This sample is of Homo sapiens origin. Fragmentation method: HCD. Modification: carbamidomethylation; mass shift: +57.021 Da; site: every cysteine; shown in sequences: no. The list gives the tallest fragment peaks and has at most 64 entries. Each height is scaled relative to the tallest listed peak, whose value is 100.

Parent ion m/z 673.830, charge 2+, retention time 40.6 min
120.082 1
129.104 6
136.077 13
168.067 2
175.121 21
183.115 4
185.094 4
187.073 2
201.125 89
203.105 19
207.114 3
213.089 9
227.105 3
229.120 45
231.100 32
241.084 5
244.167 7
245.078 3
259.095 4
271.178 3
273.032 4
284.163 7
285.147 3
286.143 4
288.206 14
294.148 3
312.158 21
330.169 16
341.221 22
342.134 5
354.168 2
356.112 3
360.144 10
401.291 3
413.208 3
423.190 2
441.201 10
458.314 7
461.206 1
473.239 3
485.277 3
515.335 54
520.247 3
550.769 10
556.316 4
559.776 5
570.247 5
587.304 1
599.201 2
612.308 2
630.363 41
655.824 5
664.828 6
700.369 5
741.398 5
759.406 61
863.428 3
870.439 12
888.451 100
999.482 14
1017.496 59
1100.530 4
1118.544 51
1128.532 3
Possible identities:
* DLTEEEDGGIIR (confident)
Chemical formula: C55H91N15O24
Monoisotopic mass: 1345.6361 Da
Share of listed intensity explained: 87%
Bonds covered: 10 of 11
Organism: Homo sapiens
Stretches of unproven order: D1-L2
Ions assigned: {"y(1)": 175.121, "a(2)": 201.125, "int TE-CO": 203.105, "int TE-H2O": 213.089, "b(2)": 229.120, "int TE": 231.100, "int EE-H2O": 241.084, "int ED": 245.078, "int EE": 259.095, "y(2)-NH3": 271.178, "y(2)": 288.206, "b(3)-H2O": 312.158, "b(3)": 330.169, "int GGII": 341.221, "int TEE-H2O": 342.134, "int TEE": 360.144, "y(3)": 401.291, "b(4)-H2O": 441.201, "y(4)": 458.314, "y(5)": 515.335, "y(10)-H2O++": 550.769, "y(10)++": 559.776, "b(5)-H2O": 570.247, "y(6)": 630.363, "precursor-H2O++": 664.828, "y(7)-H2O": 741.398, "y(7)": 759.406, "y(8)-H2O": 870.439, "y(8)": 888.451, "y(9)-H2O": 999.482, "y(9)": 1017.496, "y(10)-H2O": 1100.530, "y(10)": 1118.544}